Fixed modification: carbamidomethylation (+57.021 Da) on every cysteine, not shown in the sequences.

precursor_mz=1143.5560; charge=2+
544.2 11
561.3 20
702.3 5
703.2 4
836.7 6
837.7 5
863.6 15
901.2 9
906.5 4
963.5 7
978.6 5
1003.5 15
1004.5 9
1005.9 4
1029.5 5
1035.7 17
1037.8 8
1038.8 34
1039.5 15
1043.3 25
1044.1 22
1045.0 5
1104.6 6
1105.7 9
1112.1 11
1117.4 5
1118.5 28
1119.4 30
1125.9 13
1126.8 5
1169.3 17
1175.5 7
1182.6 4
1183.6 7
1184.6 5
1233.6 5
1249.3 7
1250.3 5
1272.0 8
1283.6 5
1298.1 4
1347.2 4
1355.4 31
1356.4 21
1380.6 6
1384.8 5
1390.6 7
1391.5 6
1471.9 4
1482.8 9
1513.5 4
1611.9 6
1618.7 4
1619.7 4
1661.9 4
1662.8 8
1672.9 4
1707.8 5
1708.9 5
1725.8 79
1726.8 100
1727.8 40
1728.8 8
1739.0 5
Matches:
  SLM[Oxidation]NVPFTM[Oxidation]ETPDLEAAFLK (confidence 0.90)
Molecular formula: C102H160N22O33S2
Mass error: +0.7 ppm
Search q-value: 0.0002
Source protein: phosphoserine transaminase (KP509_36G002500, A0A8T2Q984)
Organism: Ceratopteris richardii
Neutral mass: 2285.097 Da
Order not fixed by the main ion series: S1-L2, M3-V5, P6-M9, P12-K20
Fragment ions: {"544.2": "b5-NH3", "561.3": "b5", "863.6": "y15^2+", "1003.5": "y9", "1004.5": "y9 isotope", "1043.3": "y18^2+", "1104.6": "y10", "1182.6": "b10", "1233.6": "y11", "1283.6": "b11", "1611.9": "y14-NH3", "1707.8": "y15-H2O", "1725.8": "y15", "1726.8": "y15 isotope"}

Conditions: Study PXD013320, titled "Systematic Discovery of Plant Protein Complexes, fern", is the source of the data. organism=Ceratopteris richardii. Sample details: run type: fraction series; material: frond extract; extract: native extract, size exclusion chromatography. Digestion was done with trypsin. For these measurements the instrument was Orbitrap Fusion. The fragment scans are low resolution (about ±0.5 m/z).